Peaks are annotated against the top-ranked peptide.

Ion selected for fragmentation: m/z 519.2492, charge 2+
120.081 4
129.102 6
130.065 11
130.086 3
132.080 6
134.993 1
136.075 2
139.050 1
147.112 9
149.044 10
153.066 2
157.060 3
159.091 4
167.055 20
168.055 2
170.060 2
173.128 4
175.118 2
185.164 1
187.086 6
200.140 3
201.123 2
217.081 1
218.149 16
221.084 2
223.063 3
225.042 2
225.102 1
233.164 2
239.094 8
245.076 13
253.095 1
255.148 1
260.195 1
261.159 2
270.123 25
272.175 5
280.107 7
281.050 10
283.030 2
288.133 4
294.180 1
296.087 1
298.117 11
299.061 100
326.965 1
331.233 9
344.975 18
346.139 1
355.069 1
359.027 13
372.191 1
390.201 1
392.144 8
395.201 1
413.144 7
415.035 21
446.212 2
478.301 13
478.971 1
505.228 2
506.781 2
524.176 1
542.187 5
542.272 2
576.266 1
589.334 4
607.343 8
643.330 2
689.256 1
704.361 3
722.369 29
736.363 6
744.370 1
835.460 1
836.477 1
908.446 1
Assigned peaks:
* 120.08 = Imm-F
* 129.10 = y(1)-H2O
* 130.09 = y(1)-NH3
* 147.11 = y(1)
* 159.09 = Imm-W
* 200.14 = y(2)-H2O
* 201.12 = y(2)-NH3
* 218.15 = y(2)
* 288.13 = a(2)
* 298.12 = b(2)-H2O
* 331.23 = y(3)
* 372.19 = internal EFL-H2O
* 390.20 = internal EFL
* 392.14 = internal DEF
* 413.14 = b(3)-H2O
* 446.21 = y(7)-NH3²⁺
* 478.30 = y(4)
* 505.23 = internal DEFL
* 542.19 = b(4)-H2O
* 589.33 = y(5)-H2O
* 607.34 = y(5)
* 689.26 = b(5)-H2O
* 704.36 = y(6)-H2O
* 722.37 = y(6)
* 908.45 = y(7)
Candidate: EWDEFLAK [very strong]
PTMs: none | Matched intensity: 32% | Bonds covered: 7 of 7 | Precursor neutral mass: 1036.484 Da | Stretches of unproven order: none

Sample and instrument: Species sampled: Homo sapiens. Peptides were generated by digestion with trypsin. Method used for fragmentation: HCD.